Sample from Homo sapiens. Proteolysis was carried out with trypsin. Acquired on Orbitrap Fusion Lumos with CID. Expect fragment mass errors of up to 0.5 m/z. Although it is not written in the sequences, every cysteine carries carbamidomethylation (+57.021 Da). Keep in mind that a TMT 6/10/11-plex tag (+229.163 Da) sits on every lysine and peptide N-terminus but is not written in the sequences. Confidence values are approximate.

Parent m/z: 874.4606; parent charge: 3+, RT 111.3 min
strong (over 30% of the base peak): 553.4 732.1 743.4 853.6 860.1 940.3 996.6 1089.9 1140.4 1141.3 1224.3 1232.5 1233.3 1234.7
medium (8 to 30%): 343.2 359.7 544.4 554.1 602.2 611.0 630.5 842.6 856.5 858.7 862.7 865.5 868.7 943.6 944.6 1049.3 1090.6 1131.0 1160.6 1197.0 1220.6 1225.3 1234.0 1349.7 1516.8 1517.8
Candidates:
1. LTWLEASEIEDEEEKVSR: 0.99
Mods: only the fixed ones
Chemical formula: C109[13C]8H187N25[15N]2O40
Calculated monoisotopic mass: 2620.3638 Da
Precursor error: -1.4 ppm
Matched intensity: 51%
Neutral mass: 2620.360 Da
Peak assignments: y7 2+ (553.4), y17 2+ (1140.4), b17 2+ (1224.3), y16 2+ (1089.9), b4 (743.4), y10 2+ (732.1), y14 2+ (940.3), y15 2+ (996.6), y4 2+ (359.7), b15 2+ or y17-H2O 2+ (1131.0), b3 (630.5), y8 2+ (611.0), parent-H2O 3+ (868.7), b11 (1516.8), b1 or y3-H2O (343.2), y8 (1220.6), b6 (943.6), y9 (1349.7)